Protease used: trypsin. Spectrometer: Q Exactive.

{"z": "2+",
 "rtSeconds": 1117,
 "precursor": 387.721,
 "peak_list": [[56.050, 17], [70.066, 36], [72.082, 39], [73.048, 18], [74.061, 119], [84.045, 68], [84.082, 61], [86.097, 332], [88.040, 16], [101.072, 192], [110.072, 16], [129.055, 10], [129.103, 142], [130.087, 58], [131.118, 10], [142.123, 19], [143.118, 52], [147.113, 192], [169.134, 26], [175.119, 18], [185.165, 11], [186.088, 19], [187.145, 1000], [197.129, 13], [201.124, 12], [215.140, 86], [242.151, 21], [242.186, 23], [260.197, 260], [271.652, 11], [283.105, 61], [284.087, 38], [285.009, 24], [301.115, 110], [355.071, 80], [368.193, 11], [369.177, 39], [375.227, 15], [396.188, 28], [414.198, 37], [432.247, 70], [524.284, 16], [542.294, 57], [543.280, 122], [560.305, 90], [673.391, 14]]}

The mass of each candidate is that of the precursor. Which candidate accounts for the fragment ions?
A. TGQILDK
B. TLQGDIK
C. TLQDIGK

Answer: B
b and y ions with a match: 3 for A, 7 for B and 5 for C.

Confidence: almost certain
Identified fragments: 187.145: a2, 86.097: Imm-L/I, 260.197: y2, 101.072: Imm-Q, 147.113: y1, 129.103: y1-H2O, 543.280: y5-NH3, 74.061: a1, 301.115: internal-QGD, 560.305: y5, 215.140: b2, 432.247: y4, 84.045: Imm-Q-NH3, 84.082: Imm-K-NH3, 130.087: y1-NH3, 542.294: y5-H2O, 414.198: internal-LQGD, 242.186: y2-H2O, 242.151: internal-LQ, 186.088: internal-QG, 88.040: Imm-D, 375.227: y3, 673.391: y6, 197.129: b2-H2O, 271.652: y5-H2O^2